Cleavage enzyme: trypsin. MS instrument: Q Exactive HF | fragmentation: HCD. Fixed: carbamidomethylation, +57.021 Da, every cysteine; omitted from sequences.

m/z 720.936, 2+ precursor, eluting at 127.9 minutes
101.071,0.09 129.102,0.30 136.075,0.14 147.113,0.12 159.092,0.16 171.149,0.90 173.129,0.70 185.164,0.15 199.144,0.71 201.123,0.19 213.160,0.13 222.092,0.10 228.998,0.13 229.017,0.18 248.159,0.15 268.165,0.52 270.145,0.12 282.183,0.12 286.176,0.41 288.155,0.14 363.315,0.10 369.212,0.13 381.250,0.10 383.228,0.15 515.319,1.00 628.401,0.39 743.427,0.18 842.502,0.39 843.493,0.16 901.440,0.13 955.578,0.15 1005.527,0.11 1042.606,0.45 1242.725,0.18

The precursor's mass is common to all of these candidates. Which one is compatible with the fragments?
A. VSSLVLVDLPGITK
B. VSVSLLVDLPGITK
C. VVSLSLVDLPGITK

C, peptide VVSLSLVDLPGITK.

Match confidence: confident, 99%
Matched peaks: 129.102 [y1-H2O] | 147.113 [y1] | 171.149 [a2] | 173.129 [int(SL-CO)] | 185.164 [int(LV-CO)] | 199.144 [b2] | 201.123 [int(SL)] | 213.160 [int(LV)] | 248.159 [y2] | 268.165 [b3-H2O] | 270.145 [int(SLS-H2O)] | 286.176 [b3] | 288.155 [int(SLS)] | 369.212 [int(PGIT)] | 381.250 [b4-H2O] | 515.319 [y5] | 628.401 [y6] | 743.427 [y7] | 842.502 [y8] | 955.578 [y9] | 1042.606 [y10] | 1242.725 [y12]